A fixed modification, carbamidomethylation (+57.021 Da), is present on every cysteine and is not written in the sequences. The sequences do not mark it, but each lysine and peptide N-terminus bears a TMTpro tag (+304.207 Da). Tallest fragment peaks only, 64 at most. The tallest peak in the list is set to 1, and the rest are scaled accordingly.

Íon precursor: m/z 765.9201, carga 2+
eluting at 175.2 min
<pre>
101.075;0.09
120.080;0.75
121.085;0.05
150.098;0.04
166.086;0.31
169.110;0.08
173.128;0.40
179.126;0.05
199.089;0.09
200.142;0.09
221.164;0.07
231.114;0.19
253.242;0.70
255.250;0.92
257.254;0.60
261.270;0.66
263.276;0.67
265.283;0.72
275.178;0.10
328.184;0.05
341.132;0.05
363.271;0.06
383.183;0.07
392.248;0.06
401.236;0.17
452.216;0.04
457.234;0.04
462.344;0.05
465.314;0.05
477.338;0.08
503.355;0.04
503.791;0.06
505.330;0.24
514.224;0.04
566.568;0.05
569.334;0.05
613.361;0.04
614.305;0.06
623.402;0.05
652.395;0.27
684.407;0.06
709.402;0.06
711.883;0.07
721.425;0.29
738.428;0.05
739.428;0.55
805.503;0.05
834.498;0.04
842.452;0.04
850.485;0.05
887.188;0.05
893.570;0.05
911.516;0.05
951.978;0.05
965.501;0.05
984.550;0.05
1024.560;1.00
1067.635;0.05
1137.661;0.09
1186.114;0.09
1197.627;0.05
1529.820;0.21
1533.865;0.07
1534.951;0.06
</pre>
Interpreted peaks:
120.080: imm. F
121.085: imm. F 13C
166.086: y1+
328.184: internal-DIV
392.248: b1+
477.338: a2+
505.330: b2+
652.395: b3+
721.425: b4-H2O+
739.428: b4+
834.498: b5-H2O+
1024.560: b7+
1137.661: b8+
Candidate: SLFSLGDIVEF
Conf.: 0.99
PTMs: only the fixed ones
Calculated monoisotopic mass: 1529.8302 Da
Precursor error: -3.0 ppm
Cleavages seen: 7 of 10
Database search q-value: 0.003
From protein: Complement component receptor 1-like protein (Cr1l, A0A9J7G080)
Peptide ends: one end was not made by the enzyme
Order not fixed by the main ion series: L5-D7, V9-E10

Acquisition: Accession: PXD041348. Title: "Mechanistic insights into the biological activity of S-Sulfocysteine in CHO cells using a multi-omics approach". Sampled organism(s): Cricetulus griseus. Recorded for this sample: run type: fraction series; strain: CHO-K1 GS; material: cells; extract: tryptic peptides, high pH reversed-phase fraction; fraction: fraction 3. Proteins were subjected to digestion with trypsin. Instrument of acquisition: timsTOF Pro.